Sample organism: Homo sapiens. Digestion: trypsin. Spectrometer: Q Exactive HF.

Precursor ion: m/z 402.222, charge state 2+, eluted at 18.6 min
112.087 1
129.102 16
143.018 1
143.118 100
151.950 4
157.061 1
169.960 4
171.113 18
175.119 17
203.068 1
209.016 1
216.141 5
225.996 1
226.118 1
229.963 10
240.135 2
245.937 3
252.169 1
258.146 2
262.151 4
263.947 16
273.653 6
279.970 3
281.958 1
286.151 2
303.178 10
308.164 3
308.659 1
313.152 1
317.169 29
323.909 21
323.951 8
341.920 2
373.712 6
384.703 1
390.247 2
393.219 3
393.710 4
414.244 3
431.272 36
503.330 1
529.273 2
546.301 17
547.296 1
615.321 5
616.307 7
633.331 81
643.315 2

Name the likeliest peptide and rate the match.
GLSDKQR
Certainty: almost certain

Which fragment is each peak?
m/z 112.09: immonium R-17
m/z 143.12: a2
m/z 171.11: b2
m/z 175.12: y1
m/z 203.07: SD internal
m/z 240.14: b3-18
m/z 258.15: b3
m/z 273.65: y4^2
m/z 286.15: y2-17
m/z 303.18: y2
m/z 308.16: y5-18^2
m/z 308.66: y5-17^2
m/z 317.17: y5^2
m/z 373.71: y6^2
m/z 393.22: precursor-18^2
m/z 393.71: precursor-17^2
m/z 414.24: y3-17
m/z 431.27: y3
m/z 529.27: y4-17
m/z 546.30: y4
m/z 615.32: y5-18
m/z 616.31: y5-17
m/z 633.33: y5